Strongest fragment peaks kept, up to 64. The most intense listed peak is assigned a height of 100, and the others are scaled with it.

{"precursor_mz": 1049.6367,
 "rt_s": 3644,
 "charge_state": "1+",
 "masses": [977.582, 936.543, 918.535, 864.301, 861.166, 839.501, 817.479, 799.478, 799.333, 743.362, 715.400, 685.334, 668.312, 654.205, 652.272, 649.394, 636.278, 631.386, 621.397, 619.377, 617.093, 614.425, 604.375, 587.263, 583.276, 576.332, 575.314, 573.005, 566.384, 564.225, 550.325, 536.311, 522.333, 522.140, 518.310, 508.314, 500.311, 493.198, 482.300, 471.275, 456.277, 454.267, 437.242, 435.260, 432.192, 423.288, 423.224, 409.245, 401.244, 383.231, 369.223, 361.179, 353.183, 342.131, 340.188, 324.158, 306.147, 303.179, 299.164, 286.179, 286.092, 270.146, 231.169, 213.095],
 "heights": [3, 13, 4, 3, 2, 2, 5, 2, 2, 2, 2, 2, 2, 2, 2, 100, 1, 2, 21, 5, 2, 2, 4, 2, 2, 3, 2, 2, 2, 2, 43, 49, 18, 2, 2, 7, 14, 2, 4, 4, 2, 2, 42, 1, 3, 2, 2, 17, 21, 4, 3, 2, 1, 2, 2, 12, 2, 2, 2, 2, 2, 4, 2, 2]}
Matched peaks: 401.24 -> y4 | 500.31 -> y5 +V | 839.50 -> y8 +PEI | 936.54 -> y9 +P | 437.24 -> b4 | 550.33 -> b5 +I | 649.39 -> b6 +V | 817.48 -> b8 +PA | 918.54 -> b9 +T | 286.18 -> y3-H2O | 383.23 -> y4-H2O | 482.30 -> y5-H2O | 631.39 -> b6-H2O | 799.48 -> b8-H2O | 409.25 -> a4 | 522.33 -> a5 | 621.40 -> a6 | 270.15 -> PAT internal | 306.15 -> PPE-H2O internal | 324.16 -> PPE internal | 340.19 -> PEI internal | 536.31 -> PPEIV internal
Putative IDs:
- LPPEIVPATL - 0.99
Modifications: none | Molecular formula: C50H84N10O14 | Matched intensity: 81% | Bonds covered: 7 of 9 | Neutral mass: 1048.629 Da

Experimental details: The specimen is from Homo sapiens. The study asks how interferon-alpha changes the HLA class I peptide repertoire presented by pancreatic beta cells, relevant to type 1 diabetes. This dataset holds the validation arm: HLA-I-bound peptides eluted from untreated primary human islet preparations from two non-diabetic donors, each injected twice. Peptides analyzed as is, no protease digest. Spectrometer: timsTOF SCP.